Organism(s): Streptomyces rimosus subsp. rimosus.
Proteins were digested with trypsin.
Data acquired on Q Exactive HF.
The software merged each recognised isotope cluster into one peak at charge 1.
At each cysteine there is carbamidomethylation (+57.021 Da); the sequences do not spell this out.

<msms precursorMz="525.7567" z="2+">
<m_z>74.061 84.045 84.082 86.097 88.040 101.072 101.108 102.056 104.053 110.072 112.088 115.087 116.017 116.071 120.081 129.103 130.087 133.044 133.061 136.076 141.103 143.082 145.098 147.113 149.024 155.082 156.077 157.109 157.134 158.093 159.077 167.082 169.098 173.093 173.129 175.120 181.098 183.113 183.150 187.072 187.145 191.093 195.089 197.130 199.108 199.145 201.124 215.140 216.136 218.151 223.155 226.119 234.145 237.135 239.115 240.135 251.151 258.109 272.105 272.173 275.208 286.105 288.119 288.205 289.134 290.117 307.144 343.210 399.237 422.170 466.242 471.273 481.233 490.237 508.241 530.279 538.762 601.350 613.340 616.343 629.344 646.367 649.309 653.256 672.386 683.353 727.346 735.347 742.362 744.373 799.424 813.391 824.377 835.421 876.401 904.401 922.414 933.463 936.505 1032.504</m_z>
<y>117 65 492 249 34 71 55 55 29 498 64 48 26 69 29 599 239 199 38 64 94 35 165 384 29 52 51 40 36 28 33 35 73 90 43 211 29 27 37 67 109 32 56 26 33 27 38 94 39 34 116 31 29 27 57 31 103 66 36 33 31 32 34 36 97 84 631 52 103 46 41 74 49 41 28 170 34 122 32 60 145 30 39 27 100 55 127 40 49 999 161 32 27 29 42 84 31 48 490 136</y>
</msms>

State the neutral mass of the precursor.
Take the m/z, subtract 1.00728, multiply what remains by 2, and you get 1049.499 Da.

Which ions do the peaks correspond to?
{"84.045": "Imm-E-H2O", "84.082": "Imm-K-NH3", "86.097": "Imm-L/I", "88.040": "Imm-D", "101.108": "Imm-K", "102.056": "Imm-E", "104.053": "Imm-M", "112.088": "Imm-R-NH3", "129.103": "y1-H2O", "130.087": "y1-NH3", "133.044": "Imm-C(cam)", "147.113": "y1", "289.134": "y2-H2O", "290.117": "y2-NH3", "307.144": "y2", "399.237": "b3", "422.170": "y3", "530.279": "b4", "601.350": "a5", "629.344": "b5", "727.346": "b6-NH3", "744.373": "b6", "876.401": "y7-H2O", "904.401": "b7"}

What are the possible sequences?
RIEMVDCK
Match probability: 99%
Alternatives: nothing close

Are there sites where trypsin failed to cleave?
Total missed: 1 (after R1).

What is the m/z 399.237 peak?
The ion b3 gives the peak at m/z 399.237; it corresponds to the first 3 residues (RIE), charge 1+.

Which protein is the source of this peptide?
3-octaprenyl-4-hydroxybenzoate carboxy-lyase (ubiD, A0ABY3Z3T3), residues 246 to 253.